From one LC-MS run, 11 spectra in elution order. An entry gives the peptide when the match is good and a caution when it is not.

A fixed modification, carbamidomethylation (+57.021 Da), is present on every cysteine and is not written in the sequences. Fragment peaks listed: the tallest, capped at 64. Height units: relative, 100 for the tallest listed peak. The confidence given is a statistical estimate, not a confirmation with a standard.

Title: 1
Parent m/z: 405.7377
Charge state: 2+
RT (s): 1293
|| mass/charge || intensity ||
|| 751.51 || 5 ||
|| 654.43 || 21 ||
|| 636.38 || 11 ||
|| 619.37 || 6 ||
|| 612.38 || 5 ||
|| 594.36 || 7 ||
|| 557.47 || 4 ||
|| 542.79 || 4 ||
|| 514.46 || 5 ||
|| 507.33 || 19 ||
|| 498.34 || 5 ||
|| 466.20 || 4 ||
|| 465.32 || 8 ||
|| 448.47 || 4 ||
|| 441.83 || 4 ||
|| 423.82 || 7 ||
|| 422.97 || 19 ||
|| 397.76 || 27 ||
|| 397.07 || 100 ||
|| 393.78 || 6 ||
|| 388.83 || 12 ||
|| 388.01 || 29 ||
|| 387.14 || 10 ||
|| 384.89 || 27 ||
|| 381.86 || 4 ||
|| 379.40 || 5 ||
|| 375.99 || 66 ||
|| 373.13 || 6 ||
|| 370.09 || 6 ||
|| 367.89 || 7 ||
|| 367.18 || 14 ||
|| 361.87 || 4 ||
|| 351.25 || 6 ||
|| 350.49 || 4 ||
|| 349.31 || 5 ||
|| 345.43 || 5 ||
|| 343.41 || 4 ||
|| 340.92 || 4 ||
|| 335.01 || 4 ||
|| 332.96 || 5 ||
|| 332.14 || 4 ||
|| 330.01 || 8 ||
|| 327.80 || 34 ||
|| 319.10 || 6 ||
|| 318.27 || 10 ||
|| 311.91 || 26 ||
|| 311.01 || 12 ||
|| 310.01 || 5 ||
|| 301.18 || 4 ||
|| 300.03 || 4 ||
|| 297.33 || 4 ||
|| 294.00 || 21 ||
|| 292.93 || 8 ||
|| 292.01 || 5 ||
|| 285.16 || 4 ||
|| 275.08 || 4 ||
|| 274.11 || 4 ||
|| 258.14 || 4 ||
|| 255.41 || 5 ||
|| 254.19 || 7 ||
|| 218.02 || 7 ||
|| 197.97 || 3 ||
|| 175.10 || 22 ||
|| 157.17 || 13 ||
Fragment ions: -
Potential peptides: unknown
Measured neutral mass: 809.461 Da

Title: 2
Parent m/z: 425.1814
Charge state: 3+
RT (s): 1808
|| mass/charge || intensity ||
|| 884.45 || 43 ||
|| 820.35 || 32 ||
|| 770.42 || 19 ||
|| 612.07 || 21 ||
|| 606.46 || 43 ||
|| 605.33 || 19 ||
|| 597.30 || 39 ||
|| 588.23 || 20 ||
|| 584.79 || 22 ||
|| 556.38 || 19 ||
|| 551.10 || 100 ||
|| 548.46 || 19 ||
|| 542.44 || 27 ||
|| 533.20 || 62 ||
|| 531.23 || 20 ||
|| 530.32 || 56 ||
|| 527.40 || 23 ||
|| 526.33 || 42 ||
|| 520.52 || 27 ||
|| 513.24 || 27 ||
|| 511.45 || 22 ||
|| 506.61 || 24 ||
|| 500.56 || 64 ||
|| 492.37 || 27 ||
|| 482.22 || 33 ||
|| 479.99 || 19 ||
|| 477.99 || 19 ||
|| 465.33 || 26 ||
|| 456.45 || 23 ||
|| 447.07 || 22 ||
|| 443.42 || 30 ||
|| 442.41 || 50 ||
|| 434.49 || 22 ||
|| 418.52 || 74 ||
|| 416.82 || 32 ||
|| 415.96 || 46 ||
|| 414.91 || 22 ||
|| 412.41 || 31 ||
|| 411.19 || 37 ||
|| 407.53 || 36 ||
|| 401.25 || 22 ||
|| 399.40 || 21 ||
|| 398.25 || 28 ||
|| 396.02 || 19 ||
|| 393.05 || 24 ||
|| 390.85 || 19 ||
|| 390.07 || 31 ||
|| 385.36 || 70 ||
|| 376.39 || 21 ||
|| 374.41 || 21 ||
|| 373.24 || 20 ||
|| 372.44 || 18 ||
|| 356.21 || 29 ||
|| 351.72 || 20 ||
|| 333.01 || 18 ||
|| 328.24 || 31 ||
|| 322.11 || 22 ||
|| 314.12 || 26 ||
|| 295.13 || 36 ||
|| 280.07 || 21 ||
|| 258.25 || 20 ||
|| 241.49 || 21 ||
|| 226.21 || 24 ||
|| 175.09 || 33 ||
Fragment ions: -
Potential peptides: unidentified
Measured neutral mass: 1272.522 Da

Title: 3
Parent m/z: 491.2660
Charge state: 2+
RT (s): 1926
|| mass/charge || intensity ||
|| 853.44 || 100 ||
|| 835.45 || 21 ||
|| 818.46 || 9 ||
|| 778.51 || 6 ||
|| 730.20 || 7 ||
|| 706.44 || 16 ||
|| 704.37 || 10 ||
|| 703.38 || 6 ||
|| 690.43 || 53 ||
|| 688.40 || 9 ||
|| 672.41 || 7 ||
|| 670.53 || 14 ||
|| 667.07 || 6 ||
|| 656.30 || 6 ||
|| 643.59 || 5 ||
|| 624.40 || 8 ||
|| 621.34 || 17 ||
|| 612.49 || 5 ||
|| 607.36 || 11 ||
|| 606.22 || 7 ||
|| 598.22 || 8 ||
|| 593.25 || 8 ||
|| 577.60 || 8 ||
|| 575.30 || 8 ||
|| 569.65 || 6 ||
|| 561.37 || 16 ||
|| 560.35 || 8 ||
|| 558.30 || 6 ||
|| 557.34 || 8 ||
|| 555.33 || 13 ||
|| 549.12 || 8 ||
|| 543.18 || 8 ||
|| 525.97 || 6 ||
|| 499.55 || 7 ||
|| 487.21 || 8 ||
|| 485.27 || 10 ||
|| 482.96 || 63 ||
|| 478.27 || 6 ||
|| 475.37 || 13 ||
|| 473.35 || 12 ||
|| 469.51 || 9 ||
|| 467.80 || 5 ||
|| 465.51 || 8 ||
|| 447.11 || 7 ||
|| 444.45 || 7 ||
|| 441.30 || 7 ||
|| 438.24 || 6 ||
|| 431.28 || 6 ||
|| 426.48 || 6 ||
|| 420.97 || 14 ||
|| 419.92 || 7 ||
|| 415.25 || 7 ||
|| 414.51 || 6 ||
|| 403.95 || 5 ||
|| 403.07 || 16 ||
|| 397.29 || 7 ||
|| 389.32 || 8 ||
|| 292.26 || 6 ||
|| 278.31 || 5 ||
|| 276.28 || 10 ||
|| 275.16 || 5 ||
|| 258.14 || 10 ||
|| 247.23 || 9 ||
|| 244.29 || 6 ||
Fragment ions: -
Potential peptides: unknown
Measured neutral mass: 980.517 Da

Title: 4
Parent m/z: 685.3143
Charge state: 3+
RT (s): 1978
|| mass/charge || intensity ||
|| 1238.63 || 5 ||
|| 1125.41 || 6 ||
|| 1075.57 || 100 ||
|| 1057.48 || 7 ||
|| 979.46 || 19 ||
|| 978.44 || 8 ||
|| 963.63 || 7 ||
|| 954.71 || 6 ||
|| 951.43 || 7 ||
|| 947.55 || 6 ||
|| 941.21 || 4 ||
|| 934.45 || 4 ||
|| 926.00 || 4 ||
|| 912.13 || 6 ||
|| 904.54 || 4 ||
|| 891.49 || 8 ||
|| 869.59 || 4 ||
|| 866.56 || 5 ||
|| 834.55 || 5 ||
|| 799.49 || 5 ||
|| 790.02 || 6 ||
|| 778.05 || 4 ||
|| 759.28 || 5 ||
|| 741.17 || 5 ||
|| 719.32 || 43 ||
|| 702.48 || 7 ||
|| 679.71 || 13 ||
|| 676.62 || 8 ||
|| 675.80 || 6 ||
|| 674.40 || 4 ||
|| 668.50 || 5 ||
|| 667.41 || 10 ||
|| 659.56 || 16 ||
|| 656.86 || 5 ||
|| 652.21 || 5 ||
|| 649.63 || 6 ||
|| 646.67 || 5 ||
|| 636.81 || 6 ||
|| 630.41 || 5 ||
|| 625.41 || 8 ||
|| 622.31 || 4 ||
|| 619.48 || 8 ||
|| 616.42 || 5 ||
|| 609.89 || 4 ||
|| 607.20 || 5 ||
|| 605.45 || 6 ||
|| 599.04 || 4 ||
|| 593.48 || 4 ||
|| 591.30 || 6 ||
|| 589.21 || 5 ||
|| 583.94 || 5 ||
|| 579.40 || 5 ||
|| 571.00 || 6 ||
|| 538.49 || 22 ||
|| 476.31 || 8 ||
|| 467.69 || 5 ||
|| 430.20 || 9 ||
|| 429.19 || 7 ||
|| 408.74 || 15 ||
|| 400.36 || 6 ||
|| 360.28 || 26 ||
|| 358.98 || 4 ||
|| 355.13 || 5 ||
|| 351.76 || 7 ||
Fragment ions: 1075.57 -> y11, 719.32 -> b6, 360.28 -> b6++, 538.49 -> y11++, 979.46 -> b8, 659.56 -> y13-H2O++, 408.74 -> b7++, 679.71 -> prec-H2O+++, 978.44 -> y10, 891.49 -> y9, 1238.63 -> y12, 926.00 -> b17++
Potential peptides: {"SRSCNNPYPSAGGRSCVGK": "near certain, 98%"}
Monoisotopic mass: 2052.9218 Da
Protein's organism: Pogona vitticeps
Measured neutral mass: 2052.921 Da

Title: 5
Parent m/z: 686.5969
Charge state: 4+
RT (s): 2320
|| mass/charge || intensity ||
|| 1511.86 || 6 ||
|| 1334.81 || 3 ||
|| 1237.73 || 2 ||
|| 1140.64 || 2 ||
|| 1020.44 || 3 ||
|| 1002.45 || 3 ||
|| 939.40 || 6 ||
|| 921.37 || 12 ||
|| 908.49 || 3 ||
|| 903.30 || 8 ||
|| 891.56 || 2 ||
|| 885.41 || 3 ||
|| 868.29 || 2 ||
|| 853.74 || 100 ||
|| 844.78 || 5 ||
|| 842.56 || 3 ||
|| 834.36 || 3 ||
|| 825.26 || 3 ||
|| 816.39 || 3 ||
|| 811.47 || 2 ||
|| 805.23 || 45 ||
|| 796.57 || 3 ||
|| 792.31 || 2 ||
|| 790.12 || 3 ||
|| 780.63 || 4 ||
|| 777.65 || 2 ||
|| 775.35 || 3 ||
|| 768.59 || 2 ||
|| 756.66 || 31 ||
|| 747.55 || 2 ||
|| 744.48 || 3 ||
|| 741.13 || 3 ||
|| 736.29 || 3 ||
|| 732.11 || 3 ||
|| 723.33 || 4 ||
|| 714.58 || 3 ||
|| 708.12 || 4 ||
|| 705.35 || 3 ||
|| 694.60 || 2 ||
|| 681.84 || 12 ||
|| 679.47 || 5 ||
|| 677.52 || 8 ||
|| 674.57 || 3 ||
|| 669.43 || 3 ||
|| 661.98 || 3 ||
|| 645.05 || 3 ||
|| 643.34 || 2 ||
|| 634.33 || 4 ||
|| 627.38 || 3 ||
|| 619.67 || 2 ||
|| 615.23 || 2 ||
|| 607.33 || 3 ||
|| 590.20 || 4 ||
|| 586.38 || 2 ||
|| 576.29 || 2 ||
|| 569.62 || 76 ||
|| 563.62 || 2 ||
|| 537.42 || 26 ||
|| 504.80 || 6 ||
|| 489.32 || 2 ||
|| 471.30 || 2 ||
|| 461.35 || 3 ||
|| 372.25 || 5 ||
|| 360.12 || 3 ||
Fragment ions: -
Potential peptides: no peptide assigned
Measured neutral mass: 2742.358 Da

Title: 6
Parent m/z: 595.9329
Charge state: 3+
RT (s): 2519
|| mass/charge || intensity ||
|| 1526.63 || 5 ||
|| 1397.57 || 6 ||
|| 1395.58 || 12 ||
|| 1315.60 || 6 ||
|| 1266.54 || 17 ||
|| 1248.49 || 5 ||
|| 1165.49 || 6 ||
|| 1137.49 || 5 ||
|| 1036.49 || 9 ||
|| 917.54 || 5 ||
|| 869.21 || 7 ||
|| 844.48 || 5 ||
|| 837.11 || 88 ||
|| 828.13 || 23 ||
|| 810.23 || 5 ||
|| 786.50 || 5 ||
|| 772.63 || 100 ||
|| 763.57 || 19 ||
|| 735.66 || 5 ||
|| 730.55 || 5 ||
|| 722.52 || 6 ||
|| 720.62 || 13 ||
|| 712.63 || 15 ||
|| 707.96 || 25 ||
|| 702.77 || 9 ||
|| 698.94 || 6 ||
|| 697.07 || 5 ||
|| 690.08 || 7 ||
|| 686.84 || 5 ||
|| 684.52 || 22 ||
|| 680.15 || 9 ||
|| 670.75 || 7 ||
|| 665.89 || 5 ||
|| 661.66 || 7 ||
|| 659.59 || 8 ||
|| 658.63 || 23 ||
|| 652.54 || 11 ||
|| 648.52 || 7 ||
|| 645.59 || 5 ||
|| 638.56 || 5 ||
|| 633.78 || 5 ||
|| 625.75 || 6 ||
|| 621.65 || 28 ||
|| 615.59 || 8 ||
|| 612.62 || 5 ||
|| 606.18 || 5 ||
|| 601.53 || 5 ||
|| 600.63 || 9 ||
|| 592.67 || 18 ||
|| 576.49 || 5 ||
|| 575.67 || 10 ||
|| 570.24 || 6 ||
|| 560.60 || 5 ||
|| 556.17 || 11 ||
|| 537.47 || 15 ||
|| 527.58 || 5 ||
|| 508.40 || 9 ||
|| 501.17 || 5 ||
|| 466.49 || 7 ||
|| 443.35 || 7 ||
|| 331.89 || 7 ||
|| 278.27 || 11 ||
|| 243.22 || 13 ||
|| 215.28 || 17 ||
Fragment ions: 772.63 -> y12++, 837.11 -> y13++, 707.96 -> y11++, 658.63 -> y10++, 828.13 -> y13-H2O++, 763.57 -> y12-H2O++, 215.28 -> a2, 243.22 -> b2, 278.27 -> y2, 600.63 -> y9++, 508.40 -> y4, 443.35 -> a4, 698.94 -> y11-H2O++, 1315.60 -> y10, 501.17 -> b8++, 844.48 -> b7, 786.50 -> y6
Potential peptides: {"IEEVDEERYDTEMK": "near certain, 99%"}
Monoisotopic mass: 1784.7775 Da
Protein's organism: Pogona vitticeps
Measured neutral mass: 1784.777 Da

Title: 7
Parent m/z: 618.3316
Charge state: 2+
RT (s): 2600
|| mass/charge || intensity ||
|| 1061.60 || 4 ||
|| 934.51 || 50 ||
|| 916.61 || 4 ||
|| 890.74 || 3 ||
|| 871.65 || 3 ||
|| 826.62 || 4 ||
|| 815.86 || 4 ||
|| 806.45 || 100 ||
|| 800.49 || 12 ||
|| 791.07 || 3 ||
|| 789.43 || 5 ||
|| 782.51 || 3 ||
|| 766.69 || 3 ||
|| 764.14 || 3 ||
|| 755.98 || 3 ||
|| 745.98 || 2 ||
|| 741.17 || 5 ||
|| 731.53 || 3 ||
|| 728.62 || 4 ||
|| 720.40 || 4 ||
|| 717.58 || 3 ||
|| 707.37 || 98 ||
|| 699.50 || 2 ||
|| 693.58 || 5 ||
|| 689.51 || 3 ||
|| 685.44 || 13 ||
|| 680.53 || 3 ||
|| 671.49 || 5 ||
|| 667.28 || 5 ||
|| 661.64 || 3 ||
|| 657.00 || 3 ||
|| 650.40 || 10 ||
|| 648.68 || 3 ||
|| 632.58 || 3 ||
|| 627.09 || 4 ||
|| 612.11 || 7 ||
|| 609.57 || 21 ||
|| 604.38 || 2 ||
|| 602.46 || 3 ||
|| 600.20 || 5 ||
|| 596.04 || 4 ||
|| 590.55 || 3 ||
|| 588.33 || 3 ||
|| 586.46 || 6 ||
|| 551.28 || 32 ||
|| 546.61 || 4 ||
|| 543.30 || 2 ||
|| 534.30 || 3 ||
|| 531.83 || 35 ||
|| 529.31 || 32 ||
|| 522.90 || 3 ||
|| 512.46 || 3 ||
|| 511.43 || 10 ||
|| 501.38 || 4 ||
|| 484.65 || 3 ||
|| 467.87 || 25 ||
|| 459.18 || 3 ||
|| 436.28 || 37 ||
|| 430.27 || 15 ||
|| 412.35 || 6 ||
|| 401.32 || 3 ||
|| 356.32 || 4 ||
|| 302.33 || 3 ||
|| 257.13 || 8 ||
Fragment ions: -
Potential peptides: unidentified
Measured neutral mass: 1234.649 Da

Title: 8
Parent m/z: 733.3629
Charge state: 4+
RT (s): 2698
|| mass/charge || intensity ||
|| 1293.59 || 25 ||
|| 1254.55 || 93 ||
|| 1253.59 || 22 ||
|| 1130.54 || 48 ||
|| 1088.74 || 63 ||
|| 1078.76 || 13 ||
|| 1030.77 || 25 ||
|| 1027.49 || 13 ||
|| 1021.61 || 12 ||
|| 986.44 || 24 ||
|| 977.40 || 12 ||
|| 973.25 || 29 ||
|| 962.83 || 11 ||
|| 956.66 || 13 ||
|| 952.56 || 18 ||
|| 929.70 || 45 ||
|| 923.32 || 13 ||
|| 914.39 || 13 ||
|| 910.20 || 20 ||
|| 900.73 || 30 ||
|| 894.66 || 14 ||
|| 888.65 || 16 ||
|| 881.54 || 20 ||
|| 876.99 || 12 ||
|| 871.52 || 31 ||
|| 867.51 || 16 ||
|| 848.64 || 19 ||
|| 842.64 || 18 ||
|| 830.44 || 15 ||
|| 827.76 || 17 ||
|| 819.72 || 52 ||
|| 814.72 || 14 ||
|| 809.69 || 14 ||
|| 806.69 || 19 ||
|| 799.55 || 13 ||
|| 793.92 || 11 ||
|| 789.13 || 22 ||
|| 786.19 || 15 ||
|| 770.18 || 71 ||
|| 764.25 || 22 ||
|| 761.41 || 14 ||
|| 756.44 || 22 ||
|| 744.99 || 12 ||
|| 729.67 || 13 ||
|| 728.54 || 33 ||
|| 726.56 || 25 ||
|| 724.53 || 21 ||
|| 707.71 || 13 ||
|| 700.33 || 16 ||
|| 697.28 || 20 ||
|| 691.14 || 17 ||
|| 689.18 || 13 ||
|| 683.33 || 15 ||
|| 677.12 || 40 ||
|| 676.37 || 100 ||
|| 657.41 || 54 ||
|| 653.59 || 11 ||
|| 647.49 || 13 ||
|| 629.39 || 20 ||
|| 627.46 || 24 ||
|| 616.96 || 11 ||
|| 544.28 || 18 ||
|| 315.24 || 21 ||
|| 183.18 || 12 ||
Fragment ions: -
Potential peptides: unidentified
Measured neutral mass: 2929.422 Da

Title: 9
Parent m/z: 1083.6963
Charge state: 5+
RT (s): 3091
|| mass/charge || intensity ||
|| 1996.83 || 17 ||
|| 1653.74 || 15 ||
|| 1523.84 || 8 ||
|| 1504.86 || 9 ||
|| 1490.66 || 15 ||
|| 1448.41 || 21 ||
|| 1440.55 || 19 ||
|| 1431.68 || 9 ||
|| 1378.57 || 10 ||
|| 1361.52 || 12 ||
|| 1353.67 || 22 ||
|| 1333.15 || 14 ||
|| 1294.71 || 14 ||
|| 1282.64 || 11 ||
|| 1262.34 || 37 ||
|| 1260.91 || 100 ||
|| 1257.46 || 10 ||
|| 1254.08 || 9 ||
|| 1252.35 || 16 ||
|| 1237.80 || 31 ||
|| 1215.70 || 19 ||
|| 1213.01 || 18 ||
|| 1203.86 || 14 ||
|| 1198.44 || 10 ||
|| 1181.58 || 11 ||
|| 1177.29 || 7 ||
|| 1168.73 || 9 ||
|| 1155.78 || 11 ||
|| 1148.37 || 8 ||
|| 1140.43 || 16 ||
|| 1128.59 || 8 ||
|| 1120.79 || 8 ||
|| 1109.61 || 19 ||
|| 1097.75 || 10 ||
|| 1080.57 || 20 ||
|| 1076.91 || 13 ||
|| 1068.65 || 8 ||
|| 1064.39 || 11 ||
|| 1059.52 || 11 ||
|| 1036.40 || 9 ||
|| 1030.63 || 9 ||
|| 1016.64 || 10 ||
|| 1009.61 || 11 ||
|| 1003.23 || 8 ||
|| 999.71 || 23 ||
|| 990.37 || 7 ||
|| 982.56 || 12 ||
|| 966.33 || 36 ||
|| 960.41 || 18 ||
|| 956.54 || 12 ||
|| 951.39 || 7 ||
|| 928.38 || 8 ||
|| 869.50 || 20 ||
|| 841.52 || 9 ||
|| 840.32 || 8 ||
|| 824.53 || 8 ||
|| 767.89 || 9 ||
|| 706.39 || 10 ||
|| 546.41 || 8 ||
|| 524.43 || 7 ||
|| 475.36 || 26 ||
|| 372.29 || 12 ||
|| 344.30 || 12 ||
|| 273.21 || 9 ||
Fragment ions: -
Potential peptides: no confident match
Measured neutral mass: 5413.445 Da

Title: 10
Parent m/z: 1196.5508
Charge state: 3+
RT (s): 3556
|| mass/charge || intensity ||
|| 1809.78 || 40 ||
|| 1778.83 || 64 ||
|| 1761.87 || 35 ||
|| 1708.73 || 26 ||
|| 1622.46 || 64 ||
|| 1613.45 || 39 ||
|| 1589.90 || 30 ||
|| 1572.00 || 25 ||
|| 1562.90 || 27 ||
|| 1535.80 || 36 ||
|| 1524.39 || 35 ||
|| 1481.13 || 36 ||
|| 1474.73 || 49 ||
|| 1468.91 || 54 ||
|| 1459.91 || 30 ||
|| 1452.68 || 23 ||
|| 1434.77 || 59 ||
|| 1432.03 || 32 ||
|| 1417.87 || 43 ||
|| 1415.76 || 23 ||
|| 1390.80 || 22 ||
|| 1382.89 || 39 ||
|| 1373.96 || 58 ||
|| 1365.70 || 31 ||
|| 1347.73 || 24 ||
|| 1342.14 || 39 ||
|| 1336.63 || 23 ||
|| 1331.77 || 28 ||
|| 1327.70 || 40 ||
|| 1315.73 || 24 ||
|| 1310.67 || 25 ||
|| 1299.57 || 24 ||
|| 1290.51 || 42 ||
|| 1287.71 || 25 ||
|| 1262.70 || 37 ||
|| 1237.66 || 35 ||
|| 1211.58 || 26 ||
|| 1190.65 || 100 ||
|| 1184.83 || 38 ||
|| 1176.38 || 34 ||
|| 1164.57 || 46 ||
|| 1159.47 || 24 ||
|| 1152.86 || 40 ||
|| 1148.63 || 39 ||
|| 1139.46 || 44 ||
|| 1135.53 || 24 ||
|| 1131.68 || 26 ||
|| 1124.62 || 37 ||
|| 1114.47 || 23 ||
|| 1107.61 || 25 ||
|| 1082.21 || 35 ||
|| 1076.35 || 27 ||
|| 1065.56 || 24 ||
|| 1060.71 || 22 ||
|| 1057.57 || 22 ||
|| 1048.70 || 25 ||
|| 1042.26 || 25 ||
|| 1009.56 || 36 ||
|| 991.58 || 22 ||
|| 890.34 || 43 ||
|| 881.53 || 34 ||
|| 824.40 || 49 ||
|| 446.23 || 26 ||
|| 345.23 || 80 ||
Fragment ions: -
Potential peptides: not identified
Measured neutral mass: 3586.631 Da

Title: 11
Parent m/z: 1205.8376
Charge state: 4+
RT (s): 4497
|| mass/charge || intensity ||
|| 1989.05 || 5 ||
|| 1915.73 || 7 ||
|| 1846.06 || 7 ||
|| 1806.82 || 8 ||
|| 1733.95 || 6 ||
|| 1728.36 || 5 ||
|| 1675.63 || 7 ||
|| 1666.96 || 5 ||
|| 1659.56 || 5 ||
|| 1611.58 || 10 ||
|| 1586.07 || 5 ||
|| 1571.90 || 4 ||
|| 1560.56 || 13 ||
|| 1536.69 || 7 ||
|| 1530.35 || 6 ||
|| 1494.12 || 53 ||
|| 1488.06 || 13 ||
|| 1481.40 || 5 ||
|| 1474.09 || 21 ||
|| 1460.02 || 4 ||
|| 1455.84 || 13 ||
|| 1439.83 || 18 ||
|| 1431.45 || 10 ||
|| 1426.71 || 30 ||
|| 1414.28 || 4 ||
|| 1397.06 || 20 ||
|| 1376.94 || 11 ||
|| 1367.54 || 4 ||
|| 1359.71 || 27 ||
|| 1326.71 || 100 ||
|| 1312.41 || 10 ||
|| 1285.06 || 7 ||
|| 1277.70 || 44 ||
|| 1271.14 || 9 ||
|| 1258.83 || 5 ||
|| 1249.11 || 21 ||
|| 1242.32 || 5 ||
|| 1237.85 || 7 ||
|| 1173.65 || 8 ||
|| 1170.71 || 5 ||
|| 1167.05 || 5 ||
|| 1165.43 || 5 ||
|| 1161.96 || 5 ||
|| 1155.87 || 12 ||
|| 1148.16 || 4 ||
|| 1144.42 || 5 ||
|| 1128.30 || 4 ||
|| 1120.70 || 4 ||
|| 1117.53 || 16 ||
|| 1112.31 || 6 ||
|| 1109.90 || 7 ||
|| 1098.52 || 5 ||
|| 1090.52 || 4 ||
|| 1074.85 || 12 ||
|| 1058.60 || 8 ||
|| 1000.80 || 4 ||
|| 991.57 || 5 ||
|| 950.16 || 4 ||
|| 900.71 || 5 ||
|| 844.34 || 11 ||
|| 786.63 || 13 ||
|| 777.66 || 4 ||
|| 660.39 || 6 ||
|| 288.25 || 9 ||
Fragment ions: -
Potential peptides: unidentified
Measured neutral mass: 4819.321 Da

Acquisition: Organism: Pogona vitticeps. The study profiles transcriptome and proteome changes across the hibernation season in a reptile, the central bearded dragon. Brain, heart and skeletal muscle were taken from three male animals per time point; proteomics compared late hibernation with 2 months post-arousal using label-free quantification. Protein cleavage by trypsin. MS/MS acquired on Orbitrap Fusion Lumos. The fragment scans are low resolution (about ±0.5 m/z).